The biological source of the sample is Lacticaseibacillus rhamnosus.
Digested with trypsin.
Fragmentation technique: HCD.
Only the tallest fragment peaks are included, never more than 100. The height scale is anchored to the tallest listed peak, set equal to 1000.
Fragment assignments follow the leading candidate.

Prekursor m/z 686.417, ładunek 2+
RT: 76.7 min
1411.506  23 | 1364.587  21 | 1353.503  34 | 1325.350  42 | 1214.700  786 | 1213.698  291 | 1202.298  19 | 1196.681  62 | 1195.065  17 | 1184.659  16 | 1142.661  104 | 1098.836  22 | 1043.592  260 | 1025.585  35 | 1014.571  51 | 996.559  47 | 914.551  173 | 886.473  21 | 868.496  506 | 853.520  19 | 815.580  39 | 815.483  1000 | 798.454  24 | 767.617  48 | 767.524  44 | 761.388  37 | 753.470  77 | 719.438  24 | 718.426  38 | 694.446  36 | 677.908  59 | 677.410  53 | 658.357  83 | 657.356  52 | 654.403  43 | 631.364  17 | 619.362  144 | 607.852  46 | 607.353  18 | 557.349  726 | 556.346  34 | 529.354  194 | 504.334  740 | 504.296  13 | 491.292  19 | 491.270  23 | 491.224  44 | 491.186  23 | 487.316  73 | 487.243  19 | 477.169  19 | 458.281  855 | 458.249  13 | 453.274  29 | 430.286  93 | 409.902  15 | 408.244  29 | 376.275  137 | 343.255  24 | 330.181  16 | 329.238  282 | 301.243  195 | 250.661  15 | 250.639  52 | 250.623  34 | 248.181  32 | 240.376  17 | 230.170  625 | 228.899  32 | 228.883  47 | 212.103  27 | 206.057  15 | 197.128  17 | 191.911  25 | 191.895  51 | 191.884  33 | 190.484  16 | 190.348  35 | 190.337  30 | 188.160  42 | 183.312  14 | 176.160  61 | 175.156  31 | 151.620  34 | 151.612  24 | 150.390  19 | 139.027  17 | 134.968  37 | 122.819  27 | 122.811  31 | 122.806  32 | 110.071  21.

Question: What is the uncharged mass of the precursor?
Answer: Neutral mass: 1370.819 Da; formula: (m/z − 1.00728) × 2.

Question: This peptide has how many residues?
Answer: A total of 8 residues.

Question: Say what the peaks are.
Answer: [(197.128, "int(VP)"), (230.170, "intact tag"), (301.243, "a1"), (329.238, "b1"), (376.275, "y1"), (408.244, "y5^2"), (430.286, "a2"), (458.281, "b2"), (504.334, "y2"), (529.354, "a3"), (557.349, "b3"), (619.362, "y3"), (654.403, "b4"), (677.410, "p-H2O^2"), (677.908, "p-NH3^2"), (718.426, "y4"), (753.470, "b5"), (798.454, "y5-NH3"), (815.483, "y5"), (868.496, "b6"), (914.551, "y6"), (996.559, "b7"), (1025.585, "y7-H2O"), (1043.592, "y7")]

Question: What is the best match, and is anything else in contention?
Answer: (+229.16)-VEVPVDQK(+229.16)
ID confidence: 99%
Close rivals: nothing close

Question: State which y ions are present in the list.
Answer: y1, y2, y3, y4, y5, y6 and y7.

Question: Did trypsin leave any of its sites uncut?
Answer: No missed cleavages.

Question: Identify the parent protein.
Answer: Tagatose 1,6-diphosphate aldolase (lacD, A0AAP8LVI2), residues 208 to 215.

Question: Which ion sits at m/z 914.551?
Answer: The signal at m/z 914.551 corresponds to y6, namely the last 6 residues (VPVDQK), charge 1+.